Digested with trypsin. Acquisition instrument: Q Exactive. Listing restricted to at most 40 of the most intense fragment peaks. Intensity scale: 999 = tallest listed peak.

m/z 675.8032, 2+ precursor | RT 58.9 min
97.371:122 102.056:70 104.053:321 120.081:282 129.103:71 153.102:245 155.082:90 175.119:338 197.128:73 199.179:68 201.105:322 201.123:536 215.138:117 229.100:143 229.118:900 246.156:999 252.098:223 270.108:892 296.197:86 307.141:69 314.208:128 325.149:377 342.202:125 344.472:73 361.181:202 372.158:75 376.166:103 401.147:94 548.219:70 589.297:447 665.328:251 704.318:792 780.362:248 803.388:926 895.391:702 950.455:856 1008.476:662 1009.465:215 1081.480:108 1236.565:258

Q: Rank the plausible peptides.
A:
#1 DGPMFVDLDDAR - 99%

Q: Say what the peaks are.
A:
104.053,immonium M
120.081,immonium F
155.082,int GP
175.119,y1
201.105,int PM-CO
201.123,int DL-CO
229.100,int PM
229.118,int DL
246.156,y2
252.098,b3-H2O
270.108,b3
361.181,y3
376.166,int PMF
401.147,b4
548.219,b5
589.297,y5
704.318,y6
803.388,y7
950.455,y8

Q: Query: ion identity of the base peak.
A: Assignment for m/z 246.156: y2, i.e. the last 2 residues (AR), charge 1+.

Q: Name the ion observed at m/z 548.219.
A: m/z 548.219 is identified as b5, representing the first 5 residues (DGPMF), charge 1+.

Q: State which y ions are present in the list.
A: y1, y2, y3, y5, y6, y7 and y8.

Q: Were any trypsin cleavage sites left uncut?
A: No, none.